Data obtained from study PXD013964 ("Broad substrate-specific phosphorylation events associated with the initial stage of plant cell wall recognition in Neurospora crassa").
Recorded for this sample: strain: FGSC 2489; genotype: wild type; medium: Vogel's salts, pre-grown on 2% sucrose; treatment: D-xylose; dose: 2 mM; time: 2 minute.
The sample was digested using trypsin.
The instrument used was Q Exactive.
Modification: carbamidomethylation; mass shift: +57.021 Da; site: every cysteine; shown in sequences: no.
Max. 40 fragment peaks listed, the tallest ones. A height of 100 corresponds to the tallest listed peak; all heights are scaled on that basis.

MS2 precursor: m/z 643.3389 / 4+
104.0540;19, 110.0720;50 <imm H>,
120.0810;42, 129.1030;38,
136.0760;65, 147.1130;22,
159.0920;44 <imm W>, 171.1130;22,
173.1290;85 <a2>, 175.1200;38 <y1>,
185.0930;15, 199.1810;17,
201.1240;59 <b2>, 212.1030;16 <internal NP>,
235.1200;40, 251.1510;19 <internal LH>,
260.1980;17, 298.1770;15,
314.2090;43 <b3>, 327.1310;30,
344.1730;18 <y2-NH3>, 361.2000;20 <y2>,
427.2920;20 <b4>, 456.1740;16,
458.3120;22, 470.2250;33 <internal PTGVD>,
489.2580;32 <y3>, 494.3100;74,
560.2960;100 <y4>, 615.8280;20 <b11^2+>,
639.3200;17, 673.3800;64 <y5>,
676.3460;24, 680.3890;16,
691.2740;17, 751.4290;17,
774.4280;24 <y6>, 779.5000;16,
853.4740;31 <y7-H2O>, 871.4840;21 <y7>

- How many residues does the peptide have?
  23 amino acid residues.

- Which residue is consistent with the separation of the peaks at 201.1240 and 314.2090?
  The interval measures 113.0850 and matches leucine or isoleucine (L/I), residue mass 113.0841.

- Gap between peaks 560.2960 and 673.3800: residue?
  The peaks are 113.0840 apart, matching leucine or isoleucine (L/I) with residue mass 113.0841.

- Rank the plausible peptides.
  SIILLHACAHNPTGVDPTLAQWR [0.99]